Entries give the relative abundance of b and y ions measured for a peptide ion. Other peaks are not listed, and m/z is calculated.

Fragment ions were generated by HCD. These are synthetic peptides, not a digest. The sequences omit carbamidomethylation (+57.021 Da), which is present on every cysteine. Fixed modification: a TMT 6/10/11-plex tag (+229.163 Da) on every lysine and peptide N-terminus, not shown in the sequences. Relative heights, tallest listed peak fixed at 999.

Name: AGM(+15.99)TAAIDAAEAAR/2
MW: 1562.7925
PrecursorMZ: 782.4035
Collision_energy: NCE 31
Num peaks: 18
175.119 440 y_1
301.207 529 b_1
317.193 270 y_3
358.229 70 b_2
505.264 50 b_3
588.310 999 y_6
606.312 40 b_4
677.349 70 b_5
703.337 70 y_7
748.386 160 b_6
816.421 70 y_8
861.470 70 b_7
887.458 70 y_9
958.495 310 y_10
976.497 230 b_8
1059.543 80 y_11
1247.614 60 b_11
1263.600 90 y_13

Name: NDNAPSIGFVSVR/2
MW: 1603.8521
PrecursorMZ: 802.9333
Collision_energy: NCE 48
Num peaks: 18
175.119 799 y_1
274.187 120 y_2
344.213 350 b_1
361.219 100 y_3
459.240 999 b_2
573.283 649 b_3
607.356 20 y_5
644.320 589 b_4
664.378 70 y_6
741.373 50 b_5
777.462 30 y_7
828.405 190 b_6
864.494 30 y_8
941.489 30 b_7
961.547 70 y_9
998.510 70 b_8
1032.584 40 y_10
1146.627 50 y_11

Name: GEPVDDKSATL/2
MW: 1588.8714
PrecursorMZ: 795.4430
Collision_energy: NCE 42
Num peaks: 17
233.150 20 y_2
287.192 460 b_1
416.234 999 b_2
513.287 140 b_3
600.337 60 b_7 2+
612.355 110 b_4
643.853 70 b_8 2+
679.372 40 b_9 2+
727.382 300 b_5
729.896 20 b_10 2+
748.477 200 y_5
842.409 260 b_6
863.504 120 y_6
978.531 50 y_7
1077.599 10 y_8
1174.652 90 y_9
1303.694 10 y_10

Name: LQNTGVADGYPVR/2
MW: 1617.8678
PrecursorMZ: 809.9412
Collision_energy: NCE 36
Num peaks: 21
175.119 260 y_1
343.254 230 b_1
371.240 110 y_3
471.313 140 b_2
534.303 30 y_4
585.356 100 b_3
591.325 999 y_5
686.403 60 b_4
706.352 30 y_6
743.425 140 b_5
777.389 50 y_7
842.493 110 b_6
876.457 10 y_8
913.530 60 b_7
933.479 70 y_9
1028.557 240 b_8
1034.526 60 y_10
1085.579 130 b_9
1148.569 80 y_11
1248.642 80 b_10
1276.628 100 y_12

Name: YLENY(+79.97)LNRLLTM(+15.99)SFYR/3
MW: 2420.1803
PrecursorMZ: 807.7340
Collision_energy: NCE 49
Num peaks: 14
175.119 999 y_1
338.182 160 y_2
393.234 749 b_1
485.251 250 y_3
506.318 370 b_2
572.283 160 y_4
635.360 340 b_3
688.334 150 b_8 2+
744.876 50 b_9 2+
749.403 420 b_4
801.418 20 b_10 2+
992.433 120 b_5
1105.517 30 b_6
1219.560 30 b_7

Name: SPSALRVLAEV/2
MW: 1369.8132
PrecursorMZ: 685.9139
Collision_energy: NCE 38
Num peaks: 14
317.202 150 b_1
343.713 10 y_6 2+
421.258 50 b_6 2+
470.793 10 b_7 2+
501.287 10 b_3
527.335 30 b_8 2+
562.853 30 b_9 2+
572.324 70 b_4
627.374 90 b_10 2+
685.408 130 b_5
686.420 999 y_6
799.504 10 y_7
870.541 10 y_8
1054.625 140 y_10